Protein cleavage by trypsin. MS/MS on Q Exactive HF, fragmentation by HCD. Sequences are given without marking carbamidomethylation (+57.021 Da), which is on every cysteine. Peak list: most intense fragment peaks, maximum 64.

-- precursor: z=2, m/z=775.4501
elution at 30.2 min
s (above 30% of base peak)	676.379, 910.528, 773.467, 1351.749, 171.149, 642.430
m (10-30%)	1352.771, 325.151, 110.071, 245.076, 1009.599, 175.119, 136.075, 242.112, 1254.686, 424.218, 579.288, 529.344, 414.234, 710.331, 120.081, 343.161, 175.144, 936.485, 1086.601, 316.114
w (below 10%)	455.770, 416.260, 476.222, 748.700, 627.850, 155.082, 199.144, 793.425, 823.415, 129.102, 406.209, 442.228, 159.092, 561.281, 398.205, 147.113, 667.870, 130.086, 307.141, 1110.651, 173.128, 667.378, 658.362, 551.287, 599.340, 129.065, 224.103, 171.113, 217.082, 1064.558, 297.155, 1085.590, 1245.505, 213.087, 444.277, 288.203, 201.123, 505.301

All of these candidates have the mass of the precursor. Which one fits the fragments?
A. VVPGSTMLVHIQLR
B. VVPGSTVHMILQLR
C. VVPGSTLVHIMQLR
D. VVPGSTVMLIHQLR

Option B. Matched b and y ions by option: 13 for A, 17 for B, 12 for C and 14 for D.

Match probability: 99%
Identified fragments: H immonium 110.071, PG internal 155.082, a2 171.149, TV-CO internal 173.128, y1 175.119, b2 199.144, TV internal 201.123, PGS-H2O internal 224.103, PGS internal 242.112, y2 288.203, PGST internal 343.161, y3 416.260, PGSTV internal 442.228, y7²⁺ 455.770, y8²⁺ 505.301, y4 529.344, PGSTVH internal 579.288, y10²⁺ 599.340, y11²⁺ 627.850, y5 642.430, y12-H2O²⁺ 667.378, y12-NH3²⁺ 667.870, y12²⁺ 676.379, y6 773.467, y7 910.528, y8 1009.599, y9 1110.651, y11 1254.686, y12 1351.749